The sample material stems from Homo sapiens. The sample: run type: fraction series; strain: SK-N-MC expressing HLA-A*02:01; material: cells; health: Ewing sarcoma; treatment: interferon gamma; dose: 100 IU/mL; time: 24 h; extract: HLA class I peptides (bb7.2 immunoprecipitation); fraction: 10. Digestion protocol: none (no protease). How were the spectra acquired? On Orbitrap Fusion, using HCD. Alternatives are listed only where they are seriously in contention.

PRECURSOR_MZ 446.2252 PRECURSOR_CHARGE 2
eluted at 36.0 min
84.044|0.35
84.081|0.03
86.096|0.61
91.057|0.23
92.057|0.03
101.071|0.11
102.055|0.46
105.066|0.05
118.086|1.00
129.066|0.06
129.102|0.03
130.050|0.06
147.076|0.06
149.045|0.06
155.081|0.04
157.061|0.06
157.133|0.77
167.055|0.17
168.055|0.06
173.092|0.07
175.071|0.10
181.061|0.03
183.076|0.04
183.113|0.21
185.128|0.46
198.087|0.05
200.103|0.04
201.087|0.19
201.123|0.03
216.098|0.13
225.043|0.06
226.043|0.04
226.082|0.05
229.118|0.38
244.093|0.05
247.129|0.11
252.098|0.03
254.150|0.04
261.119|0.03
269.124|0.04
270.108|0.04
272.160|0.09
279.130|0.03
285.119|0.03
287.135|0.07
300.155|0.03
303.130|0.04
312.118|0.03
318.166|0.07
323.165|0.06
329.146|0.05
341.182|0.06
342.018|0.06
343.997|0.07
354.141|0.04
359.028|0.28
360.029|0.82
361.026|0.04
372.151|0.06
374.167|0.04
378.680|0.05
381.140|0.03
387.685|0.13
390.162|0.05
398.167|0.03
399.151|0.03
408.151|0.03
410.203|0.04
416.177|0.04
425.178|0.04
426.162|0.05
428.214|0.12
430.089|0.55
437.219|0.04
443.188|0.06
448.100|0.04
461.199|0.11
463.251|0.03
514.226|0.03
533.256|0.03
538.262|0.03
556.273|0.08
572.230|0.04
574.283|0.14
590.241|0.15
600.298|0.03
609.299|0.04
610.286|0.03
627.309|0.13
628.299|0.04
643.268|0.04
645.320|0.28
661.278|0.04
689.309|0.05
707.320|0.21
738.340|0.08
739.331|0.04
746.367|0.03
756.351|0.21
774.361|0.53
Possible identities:
1) ALSSSQAEV 99%
Mass error: +1.5 ppm; Matched intensity: 64%; Source protein: Kinesin-like protein KIFC1 (KIFC1, Q9BW19); Protein positions: 261-269; Species: Homo sapiens
Peaks accounted for: y1 at 118.086 | y2 at 247.129 | y3 at 318.166 | y5 at 533.256 | y7 at 707.320 | b2 at 185.128 | b3 at 272.160 | b6 at 574.283 | b7 at 645.320 | b8 at 774.361 | y2-H2O at 229.118 | y3-H2O at 300.155 | y7-H2O at 689.309 | b3-H2O at 254.150 | b4-H2O at 341.182 | b5-H2O at 428.214 | b6-H2O at 556.273 | b7-H2O at 627.309 | b7-NH3 at 628.299 | b8-H2O at 756.351 | a2 at 157.133 | a8 at 746.367 | precursor-H2O++ at 437.219 | SS-CO internal at 147.076 | SS-H2O internal at 157.061 | AE-CO internal at 173.092 | SS internal at 175.071 | AE-H2O internal at 183.076 | LS-H2O internal at 183.113 | SQ-H2O internal at 198.087 | QA internal at 200.103 | AE internal at 201.087 | LS internal at 201.123 | SQ internal at 216.098 | SQA-H2O internal at 269.124 | SSQ-H2O internal at 285.119 | SQA internal at 287.135 | SSQ internal at 303.130 | QAE internal at 329.146 | SSQA internal at 374.167 | SSSQ internal at 390.162 | SQAE internal at 416.177 | Imm-E-H2O at 84.044 | Imm-L/I at 86.096 | Imm-Q at 101.071 | Imm-E at 102.055